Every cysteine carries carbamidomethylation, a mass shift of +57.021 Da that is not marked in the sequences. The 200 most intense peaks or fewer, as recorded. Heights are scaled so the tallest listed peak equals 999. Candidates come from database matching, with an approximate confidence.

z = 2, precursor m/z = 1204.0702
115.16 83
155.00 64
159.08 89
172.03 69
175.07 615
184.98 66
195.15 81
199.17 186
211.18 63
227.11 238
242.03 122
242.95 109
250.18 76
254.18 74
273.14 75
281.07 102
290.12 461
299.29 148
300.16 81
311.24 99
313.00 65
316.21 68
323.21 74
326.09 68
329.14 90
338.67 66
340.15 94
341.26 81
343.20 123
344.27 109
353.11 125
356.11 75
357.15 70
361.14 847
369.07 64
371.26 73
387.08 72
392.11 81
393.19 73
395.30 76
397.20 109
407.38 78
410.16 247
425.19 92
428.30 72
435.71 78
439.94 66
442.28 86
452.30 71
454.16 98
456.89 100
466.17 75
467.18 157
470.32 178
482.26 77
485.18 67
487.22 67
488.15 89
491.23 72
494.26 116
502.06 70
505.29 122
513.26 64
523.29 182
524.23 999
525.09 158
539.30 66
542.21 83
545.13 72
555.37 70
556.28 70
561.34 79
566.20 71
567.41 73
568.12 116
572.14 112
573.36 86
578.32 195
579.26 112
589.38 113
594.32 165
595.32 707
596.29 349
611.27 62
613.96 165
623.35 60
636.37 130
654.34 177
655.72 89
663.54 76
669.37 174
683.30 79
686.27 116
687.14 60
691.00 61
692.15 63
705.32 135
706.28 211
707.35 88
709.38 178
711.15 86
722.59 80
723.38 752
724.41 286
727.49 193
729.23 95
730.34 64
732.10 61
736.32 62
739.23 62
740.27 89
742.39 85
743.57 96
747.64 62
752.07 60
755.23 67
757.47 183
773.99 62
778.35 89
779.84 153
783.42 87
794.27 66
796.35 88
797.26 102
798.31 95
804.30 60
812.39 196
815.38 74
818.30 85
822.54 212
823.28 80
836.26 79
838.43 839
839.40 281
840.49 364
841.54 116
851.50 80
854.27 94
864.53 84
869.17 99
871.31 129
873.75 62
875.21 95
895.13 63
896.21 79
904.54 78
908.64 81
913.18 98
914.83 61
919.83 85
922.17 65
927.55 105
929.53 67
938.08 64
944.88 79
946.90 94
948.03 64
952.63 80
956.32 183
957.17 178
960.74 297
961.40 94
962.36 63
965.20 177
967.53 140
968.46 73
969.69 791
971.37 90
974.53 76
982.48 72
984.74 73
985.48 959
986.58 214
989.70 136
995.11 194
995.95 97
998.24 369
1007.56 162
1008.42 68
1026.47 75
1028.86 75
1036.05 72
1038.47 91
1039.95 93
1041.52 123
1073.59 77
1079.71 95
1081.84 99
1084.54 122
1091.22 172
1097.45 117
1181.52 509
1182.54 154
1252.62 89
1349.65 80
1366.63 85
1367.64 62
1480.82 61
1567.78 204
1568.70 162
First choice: LLEGGPSWSNNAPVFDQAYADR
Estimated confidence: almost certain
Alternative assignments: n/a
Modified residues: none | Calculated mass: 2406.1240 Da | Precursor mass error: +0.8 ppm | Matched intensity: 48%
Fragment ions:
  159.08 imm(W)
  175.07 y1
  199.17 a2
  227.11 b2
  273.14 y2-NH3
  290.12 y2
  343.20 y3-H2O
  361.14 y3
  395.30 b4-H2O
  442.28 a5
  452.30 b5-H2O
  470.32 b5
  524.23 y4
  525.09 y4 isotope
  539.30 a6
  567.41 b6
  595.32 y5
  596.29 y5 isotope
  636.37 b7-H2O
  654.34 b7
  705.32 y6-H2O
  706.28 y6-NH3
  707.35 y6-NH3 isotope
  723.38 y6
  724.41 y6 isotope
  812.39 a8
  838.43 y7
  839.40 y7 isotope
  840.49 b8
  841.54 b8 isotope
  927.55 b9
  969.69 y17++
  985.48 y8
  986.58 y8 isotope
  998.24 y18++
  1026.47 y19++
  1041.52 b10
  1084.54 y9
  1091.22 y20++
  1181.52 y10
  1182.54 y10 isotope
  1252.62 y11
  1349.65 y12-NH3
  1366.63 y12
  1367.64 y12 isotope
  1480.82 y13
  1567.78 y14
  1568.70 y14 isotope

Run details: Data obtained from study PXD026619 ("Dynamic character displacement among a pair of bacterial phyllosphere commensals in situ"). Species listed for the study: Rhizobium sp. Leaf68 and Sphingomonas sp. Leaf257. The sample was digested using trypsin. Note that the data were acquired on Orbitrap Fusion with HCD fragmentation. The fragment scans are low resolution (about ±0.5 m/z).